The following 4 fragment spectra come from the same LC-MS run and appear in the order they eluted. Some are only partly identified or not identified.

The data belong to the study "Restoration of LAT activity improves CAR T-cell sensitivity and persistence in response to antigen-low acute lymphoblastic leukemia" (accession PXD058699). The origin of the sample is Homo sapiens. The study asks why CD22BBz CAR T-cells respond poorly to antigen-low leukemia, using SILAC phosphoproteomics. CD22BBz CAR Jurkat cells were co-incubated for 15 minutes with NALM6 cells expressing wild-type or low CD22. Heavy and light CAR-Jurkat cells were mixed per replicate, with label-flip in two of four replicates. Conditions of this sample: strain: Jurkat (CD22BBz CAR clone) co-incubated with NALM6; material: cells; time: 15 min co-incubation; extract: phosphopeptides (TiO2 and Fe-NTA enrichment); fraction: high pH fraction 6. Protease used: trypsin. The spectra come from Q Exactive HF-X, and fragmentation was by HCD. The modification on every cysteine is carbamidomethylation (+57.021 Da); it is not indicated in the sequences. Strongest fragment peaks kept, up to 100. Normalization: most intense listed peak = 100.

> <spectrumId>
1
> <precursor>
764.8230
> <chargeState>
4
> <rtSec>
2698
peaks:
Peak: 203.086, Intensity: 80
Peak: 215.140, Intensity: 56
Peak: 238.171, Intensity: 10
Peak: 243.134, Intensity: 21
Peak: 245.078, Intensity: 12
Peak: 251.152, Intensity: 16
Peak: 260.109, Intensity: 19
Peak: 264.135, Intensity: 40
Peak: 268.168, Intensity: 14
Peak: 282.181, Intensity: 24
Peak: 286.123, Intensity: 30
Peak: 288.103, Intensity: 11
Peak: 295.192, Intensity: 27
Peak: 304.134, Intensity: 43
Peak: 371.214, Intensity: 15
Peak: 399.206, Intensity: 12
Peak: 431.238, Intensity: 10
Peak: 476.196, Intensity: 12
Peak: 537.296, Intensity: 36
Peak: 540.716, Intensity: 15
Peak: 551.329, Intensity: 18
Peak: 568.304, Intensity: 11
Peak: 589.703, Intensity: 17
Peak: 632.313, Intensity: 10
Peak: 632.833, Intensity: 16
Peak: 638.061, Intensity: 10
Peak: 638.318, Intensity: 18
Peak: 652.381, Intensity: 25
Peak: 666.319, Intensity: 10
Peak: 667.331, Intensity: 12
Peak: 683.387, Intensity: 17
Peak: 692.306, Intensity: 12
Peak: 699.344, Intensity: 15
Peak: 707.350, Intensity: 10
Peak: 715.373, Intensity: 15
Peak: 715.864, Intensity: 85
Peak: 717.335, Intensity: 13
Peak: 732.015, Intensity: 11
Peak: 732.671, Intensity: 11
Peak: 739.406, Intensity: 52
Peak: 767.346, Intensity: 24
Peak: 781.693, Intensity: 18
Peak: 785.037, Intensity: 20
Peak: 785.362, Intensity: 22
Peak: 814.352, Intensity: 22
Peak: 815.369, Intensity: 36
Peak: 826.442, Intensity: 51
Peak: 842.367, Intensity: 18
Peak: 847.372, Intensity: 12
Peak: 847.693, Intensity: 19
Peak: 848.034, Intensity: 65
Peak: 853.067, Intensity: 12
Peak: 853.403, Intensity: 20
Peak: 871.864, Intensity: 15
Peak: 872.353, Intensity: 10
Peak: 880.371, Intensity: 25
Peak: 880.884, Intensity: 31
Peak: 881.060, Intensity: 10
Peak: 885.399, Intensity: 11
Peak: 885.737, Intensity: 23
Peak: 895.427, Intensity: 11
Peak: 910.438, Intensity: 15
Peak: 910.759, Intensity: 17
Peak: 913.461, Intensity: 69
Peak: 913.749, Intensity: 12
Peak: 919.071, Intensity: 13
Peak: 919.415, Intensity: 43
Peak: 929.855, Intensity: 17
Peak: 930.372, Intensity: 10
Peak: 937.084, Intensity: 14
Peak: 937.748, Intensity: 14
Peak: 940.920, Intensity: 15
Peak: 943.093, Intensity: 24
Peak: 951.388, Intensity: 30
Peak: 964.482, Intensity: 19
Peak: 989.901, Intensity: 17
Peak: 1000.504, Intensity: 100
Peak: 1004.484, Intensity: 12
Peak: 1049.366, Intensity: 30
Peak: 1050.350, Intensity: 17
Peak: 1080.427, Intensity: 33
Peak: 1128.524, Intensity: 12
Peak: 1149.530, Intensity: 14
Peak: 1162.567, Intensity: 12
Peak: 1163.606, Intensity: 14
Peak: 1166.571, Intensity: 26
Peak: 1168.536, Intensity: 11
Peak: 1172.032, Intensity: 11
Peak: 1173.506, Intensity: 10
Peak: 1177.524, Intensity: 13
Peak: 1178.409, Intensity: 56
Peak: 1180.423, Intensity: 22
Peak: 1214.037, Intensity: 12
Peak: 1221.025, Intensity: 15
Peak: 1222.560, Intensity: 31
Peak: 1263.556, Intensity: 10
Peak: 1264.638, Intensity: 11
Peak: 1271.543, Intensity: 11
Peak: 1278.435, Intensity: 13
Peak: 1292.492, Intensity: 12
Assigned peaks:
m/z 203.09: b2
m/z 238.17: y2
m/z 286.12: b3-H2O
m/z 295.19: y3
m/z 304.13: b3
m/z 399.21: b4-H2O
m/z 537.30: y5
m/z 767.35: y7
m/z 989.90: y17-H3PO4(2+)
m/z 1221.03: y22-H3PO4(2+)
m/z 1271.54: y23-H3PO4(2+)
m/z 1278.44: y11-H3PO4
Possible sequences:
1) MATLTSGGEK(+4)PNK(+4)DLES(ph)CS(ph)DDDNQGSK(+4) (85%)
Monoisotopic mass: 3055.2578 Da
Mass error: +1.7 ppm
Matched intensity: 14%

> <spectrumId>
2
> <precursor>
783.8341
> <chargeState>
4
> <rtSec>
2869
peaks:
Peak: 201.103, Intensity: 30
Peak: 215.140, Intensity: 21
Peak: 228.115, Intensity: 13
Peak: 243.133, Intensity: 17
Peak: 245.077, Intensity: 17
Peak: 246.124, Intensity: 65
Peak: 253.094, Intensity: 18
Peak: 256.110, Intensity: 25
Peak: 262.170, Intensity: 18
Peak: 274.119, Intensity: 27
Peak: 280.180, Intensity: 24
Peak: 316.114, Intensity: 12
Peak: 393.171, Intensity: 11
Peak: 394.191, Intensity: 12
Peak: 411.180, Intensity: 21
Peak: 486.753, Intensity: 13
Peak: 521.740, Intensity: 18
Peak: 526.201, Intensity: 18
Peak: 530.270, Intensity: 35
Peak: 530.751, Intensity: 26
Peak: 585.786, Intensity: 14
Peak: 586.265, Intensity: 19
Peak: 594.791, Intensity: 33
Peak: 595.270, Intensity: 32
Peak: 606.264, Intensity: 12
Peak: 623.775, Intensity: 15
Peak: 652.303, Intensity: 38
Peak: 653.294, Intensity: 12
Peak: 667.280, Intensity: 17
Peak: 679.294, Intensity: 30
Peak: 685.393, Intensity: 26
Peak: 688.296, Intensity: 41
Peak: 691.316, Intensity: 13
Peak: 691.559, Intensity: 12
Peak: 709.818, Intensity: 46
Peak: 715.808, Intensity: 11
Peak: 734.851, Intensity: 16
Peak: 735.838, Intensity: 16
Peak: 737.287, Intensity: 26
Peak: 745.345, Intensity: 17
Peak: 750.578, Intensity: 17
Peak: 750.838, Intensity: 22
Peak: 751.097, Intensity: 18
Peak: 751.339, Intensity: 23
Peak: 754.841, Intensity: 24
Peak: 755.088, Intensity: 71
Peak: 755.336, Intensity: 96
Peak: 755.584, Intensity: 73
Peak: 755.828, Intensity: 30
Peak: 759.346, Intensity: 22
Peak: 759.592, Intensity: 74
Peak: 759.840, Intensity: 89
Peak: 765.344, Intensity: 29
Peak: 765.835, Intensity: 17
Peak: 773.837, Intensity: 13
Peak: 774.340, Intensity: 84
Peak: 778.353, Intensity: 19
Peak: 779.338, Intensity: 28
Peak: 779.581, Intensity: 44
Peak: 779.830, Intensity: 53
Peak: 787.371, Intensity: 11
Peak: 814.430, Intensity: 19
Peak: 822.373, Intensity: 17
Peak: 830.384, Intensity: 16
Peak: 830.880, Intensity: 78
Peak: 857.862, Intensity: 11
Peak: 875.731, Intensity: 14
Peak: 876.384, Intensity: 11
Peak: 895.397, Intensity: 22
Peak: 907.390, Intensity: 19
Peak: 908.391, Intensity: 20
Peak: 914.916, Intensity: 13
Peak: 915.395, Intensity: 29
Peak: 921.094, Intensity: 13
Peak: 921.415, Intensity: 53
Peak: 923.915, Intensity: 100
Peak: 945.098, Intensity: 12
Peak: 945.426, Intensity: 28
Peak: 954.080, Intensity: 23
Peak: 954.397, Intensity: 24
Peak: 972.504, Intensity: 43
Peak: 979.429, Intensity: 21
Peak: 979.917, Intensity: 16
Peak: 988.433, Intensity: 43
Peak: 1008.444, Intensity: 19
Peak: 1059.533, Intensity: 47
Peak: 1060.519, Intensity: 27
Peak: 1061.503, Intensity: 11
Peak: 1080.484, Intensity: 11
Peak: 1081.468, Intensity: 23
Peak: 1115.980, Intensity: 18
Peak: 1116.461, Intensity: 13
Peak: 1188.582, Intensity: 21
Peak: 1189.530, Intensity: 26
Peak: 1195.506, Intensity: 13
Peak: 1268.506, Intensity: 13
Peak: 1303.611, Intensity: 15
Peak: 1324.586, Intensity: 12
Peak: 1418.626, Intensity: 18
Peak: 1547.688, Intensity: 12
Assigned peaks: -
Possible sequences: unassigned

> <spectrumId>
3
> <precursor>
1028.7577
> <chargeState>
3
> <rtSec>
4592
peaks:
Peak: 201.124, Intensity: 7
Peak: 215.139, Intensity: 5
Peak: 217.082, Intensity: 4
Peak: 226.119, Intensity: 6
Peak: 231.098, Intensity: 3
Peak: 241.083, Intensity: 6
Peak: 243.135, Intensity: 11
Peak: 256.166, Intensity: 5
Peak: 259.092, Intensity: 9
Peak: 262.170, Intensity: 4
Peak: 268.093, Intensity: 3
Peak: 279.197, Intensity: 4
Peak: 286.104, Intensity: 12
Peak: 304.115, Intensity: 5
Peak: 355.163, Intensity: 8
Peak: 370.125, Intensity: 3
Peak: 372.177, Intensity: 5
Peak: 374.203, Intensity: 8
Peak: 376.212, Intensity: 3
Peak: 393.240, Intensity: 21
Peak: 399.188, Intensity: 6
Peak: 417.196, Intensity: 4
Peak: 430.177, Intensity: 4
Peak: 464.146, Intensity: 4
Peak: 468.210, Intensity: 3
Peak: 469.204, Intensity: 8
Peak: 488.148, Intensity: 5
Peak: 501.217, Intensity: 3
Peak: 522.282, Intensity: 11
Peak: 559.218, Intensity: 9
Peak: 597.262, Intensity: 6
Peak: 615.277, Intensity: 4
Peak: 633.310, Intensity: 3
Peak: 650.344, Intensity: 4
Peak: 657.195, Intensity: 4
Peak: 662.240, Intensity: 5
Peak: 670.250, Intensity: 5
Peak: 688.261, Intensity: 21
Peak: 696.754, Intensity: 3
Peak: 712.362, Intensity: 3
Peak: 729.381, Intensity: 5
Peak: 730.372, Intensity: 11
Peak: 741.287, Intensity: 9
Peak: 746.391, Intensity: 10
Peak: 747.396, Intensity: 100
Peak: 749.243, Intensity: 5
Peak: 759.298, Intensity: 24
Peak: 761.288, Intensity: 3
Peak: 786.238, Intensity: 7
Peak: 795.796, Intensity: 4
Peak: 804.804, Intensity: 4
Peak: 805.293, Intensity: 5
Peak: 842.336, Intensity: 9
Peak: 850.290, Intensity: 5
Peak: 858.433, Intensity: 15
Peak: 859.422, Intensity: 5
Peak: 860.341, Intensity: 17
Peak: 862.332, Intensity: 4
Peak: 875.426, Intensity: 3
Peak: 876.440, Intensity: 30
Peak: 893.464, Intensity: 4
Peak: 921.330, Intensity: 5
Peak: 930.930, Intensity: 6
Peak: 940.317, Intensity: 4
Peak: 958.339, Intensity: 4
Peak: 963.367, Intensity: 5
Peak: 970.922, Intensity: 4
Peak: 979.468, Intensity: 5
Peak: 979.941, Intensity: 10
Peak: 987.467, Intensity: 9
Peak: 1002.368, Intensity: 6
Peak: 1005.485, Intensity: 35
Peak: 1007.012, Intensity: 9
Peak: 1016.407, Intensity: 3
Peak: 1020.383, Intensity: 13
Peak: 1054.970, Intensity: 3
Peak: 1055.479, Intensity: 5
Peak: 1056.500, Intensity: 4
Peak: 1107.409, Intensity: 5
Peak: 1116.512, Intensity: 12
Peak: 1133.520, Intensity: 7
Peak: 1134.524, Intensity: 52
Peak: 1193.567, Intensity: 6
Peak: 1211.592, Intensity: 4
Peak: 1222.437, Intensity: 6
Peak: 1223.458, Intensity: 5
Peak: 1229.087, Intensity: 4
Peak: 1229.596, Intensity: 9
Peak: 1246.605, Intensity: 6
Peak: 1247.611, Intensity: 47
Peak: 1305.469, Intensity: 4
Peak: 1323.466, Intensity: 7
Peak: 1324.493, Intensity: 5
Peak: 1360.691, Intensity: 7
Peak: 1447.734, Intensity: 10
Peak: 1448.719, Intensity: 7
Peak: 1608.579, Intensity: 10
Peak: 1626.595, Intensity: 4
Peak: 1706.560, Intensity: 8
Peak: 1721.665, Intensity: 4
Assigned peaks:
m/z 201.12: b2
m/z 215.14: internal-LE-CO
m/z 217.08: internal-DT
m/z 226.12: internal-PQ
m/z 231.10: internal-EE-CO
m/z 241.08: internal-EE-H2O
m/z 243.14: internal-LE
m/z 259.09: internal-EE
m/z 262.17: y2-NH3
m/z 279.20: y2
m/z 286.10: internal-SDT-H2O
m/z 304.12: internal-SDT
m/z 355.16: internal-EPQ
m/z 372.18: internal-LEE
m/z 374.20: y6(2+)
m/z 376.21: y3-NH3
m/z 393.24: y3
m/z 430.18: b4-H3PO4
m/z 464.15: internal-TCSD
m/z 469.20: internal-PQEN
m/z 501.22: internal-LEEE
m/z 522.28: y4
m/z 559.22: b5-H3PO4
m/z 597.26: internal-PQENQ
m/z 633.31: y5-NH3
m/z 650.34: y5
m/z 657.20: b5
m/z 688.26: b6-H3PO4
m/z 729.38: y6-H2O
m/z 730.37: y6-NH3
m/z 747.40: y6
m/z 759.30: b7-H3PO4
m/z 786.24: b6
m/z 858.43: y7-H2O
m/z 859.42: y7-NH3
m/z 860.34: b8-H3PO4
m/z 876.44: y7
m/z 940.32: b8-H2O
m/z 958.34: b8
m/z 987.47: y8-H2O
m/z 1005.49: y8
m/z 1020.38: b9-H3PO4
m/z 1054.97: y18-H2O(2+)
m/z 1055.48: y18-H2O(2+) 13C
m/z 1107.41: b10-H3PO4
m/z 1116.51: y9-H2O
m/z 1134.52: y9
m/z 1222.44: b11-H3PO4
m/z 1229.60: y10-H2O
m/z 1247.61: y10
m/z 1360.69: y11
m/z 1447.73: y12
m/z 1626.60: b15-H3PO4
m/z 1706.56: b15-H2O
Possible sequences:
1) SIS(ph)CEEATCSDTSESILEEEPQENQK(+4) (90%)
2) S(ph)ISCEEATCSDTSESILEEEPQENQK(+4) (5%)
Monoisotopic mass: 3083.2410 Da
Mass error: +3.3 ppm
Matched intensity: 73%

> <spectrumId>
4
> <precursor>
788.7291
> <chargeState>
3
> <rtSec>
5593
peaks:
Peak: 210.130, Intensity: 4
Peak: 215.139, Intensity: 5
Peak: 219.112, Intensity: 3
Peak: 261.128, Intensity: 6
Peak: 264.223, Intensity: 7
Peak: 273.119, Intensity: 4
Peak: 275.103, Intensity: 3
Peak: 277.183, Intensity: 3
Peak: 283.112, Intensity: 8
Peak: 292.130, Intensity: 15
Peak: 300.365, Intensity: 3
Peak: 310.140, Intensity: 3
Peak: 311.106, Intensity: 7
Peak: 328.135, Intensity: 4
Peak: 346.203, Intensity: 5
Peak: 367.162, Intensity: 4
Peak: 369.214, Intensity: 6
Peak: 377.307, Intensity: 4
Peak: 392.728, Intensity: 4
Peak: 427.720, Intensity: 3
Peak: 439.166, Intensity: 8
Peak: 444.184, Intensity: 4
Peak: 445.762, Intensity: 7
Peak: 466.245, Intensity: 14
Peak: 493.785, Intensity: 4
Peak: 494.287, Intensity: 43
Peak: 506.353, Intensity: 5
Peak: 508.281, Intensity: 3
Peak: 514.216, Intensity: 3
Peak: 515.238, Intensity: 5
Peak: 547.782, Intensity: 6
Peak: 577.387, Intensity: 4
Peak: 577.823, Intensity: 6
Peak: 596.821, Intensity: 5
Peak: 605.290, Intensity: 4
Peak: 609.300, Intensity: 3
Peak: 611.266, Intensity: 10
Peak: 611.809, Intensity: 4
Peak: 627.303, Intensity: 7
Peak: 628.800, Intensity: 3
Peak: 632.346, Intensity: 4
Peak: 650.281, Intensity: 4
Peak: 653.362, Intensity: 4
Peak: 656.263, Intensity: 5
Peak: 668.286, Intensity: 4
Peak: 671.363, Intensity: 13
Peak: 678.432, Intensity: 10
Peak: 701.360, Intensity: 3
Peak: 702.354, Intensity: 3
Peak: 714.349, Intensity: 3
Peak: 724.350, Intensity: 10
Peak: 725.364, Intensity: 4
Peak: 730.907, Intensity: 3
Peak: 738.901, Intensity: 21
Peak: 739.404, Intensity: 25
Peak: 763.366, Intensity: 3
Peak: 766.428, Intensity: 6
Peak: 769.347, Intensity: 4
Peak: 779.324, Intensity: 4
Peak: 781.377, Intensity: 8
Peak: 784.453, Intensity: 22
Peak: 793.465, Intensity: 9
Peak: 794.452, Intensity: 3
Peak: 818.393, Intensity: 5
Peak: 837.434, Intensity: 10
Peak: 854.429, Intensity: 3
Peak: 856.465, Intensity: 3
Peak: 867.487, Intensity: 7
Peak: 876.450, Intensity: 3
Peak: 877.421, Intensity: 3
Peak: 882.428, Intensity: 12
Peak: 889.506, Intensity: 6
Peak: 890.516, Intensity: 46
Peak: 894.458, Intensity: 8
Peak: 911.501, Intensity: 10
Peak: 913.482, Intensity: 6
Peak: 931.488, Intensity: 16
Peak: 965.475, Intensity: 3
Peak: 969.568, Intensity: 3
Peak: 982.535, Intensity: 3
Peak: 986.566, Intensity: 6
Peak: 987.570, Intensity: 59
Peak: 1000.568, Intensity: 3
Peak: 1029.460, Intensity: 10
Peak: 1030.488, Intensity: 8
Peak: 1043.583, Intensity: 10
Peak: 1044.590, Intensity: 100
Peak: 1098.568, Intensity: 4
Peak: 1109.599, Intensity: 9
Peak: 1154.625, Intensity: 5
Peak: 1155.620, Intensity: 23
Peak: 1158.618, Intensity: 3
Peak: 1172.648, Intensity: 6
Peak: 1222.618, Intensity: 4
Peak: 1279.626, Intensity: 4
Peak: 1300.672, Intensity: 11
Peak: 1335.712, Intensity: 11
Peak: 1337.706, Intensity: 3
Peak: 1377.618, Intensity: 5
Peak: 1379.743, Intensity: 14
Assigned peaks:
m/z 261.13: internal-LM(ox)
m/z 264.22: y2
m/z 277.18: b3
m/z 283.11: internal-M(ox)Y-CO
m/z 292.13: internal-YQ
m/z 310.14: internal-PPD
m/z 311.11: internal-M(ox)Y
m/z 346.20: b4-H3PO4
m/z 367.16: internal-GPPD
m/z 377.31: y3
m/z 392.73: b8-H3PO4(2+)
m/z 439.17: internal-M(ox)YQ
m/z 444.18: b4
m/z 445.76: y8(2+)
m/z 466.25: b9-H3PO4(2+)
m/z 494.29: y9(2+)
m/z 506.35: y4
m/z 514.22: internal-PDTAE
m/z 515.24: b9(2+)
m/z 547.78: b10-H3PO4(2+)
m/z 577.39: y5
m/z 577.82: y11-H2O(2+)
m/z 611.27: internal-PPDTAE
m/z 611.81: b11-H3PO4(2+)
m/z 627.30: internal-PDTAEI
m/z 656.26: b6
m/z 671.36: b7-H3PO4
m/z 678.43: y6
m/z 769.35: b7
m/z 784.45: b8-H3PO4
m/z 793.47: y7
m/z 854.43: a8
m/z 882.43: b8
m/z 890.52: y8
m/z 931.49: b9-H3PO4
m/z 969.57: y9-H2O
m/z 987.57: y9
m/z 1029.46: b9
m/z 1044.59: y10
m/z 1154.63: y11-H2O
m/z 1155.62: y11-NH3
m/z 1172.65: y11
m/z 1222.62: b11-H3PO4
m/z 1279.63: b12-H3PO4
m/z 1335.71: y12
m/z 1377.62: b12
Possible sequences:
1) GSK(+4)S(ph)PDLLM(ox)YQGPPDTAEIIK(+4) (95%)
Monoisotopic mass: 2363.1571 Da
Mass error: +3.5 ppm
Matched intensity: 64%